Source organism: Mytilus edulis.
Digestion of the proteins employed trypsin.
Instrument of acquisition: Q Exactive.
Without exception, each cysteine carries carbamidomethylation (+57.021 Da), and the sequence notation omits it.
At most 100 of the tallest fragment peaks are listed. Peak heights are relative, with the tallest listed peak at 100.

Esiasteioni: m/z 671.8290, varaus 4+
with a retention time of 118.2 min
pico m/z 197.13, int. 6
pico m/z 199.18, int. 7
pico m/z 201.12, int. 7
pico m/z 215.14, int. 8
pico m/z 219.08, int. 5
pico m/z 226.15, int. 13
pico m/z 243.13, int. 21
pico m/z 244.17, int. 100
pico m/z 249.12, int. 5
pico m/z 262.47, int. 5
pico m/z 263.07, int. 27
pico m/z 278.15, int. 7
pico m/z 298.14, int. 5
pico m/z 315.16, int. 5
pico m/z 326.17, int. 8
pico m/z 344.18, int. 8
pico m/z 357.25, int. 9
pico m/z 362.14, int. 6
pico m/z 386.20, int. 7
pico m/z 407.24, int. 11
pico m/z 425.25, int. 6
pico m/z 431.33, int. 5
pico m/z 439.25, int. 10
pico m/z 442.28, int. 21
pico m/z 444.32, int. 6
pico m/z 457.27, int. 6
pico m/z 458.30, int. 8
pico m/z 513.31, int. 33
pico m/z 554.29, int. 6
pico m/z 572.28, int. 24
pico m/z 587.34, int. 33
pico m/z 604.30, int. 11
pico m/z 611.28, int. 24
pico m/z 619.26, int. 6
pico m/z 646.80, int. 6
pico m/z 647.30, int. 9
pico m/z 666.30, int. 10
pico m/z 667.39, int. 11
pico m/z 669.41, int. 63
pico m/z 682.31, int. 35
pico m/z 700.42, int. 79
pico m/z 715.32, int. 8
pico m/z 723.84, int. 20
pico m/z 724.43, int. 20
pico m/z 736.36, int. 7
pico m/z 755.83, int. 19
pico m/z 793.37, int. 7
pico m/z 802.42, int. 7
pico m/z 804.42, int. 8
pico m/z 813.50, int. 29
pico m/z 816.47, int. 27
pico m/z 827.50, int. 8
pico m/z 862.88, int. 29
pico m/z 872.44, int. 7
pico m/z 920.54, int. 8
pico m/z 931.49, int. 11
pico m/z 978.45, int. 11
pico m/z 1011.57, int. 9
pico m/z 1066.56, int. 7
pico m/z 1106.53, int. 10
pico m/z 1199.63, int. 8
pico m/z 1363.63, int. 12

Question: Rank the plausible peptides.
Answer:
- KADAWKDYQDAAM(+15.99)VDM(+15.99)ILETLPK (prob. 99%)

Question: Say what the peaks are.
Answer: 244.17: y2+, 357.25: y3+, 458.30: y4+, 587.34: y5+, 700.42: y6+, 813.50: y7+, 315.16: b3+, 386.20: b4+, 572.28: b5+, 1106.53: b9+, 611.28: b10++, 646.80: b11++, 1363.63: b12+, 682.31: b12++, 755.83: b13++, 862.88: b15++, 226.15: y2-H2O+, 1011.57: y9-CH4SO+, 298.14: b3-NH3+, 197.13: TL-H2O internal, 215.14: TL internal, 219.08: AM(+15.99) internal, 243.13: LE internal, 263.07: DM(+15.99) internal, 326.17: LET-H2O internal, 344.18: LET internal, 362.14: M(+15.99)VD internal, 457.27: ILET internal, 647.30: b11++ M+1

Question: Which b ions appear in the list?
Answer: b3, b4, b5, b9, b10, b11, b12, b13 and b15.

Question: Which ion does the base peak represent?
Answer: m/z 244.17, ion y2+, the last 2 residues (PK), charge 1+.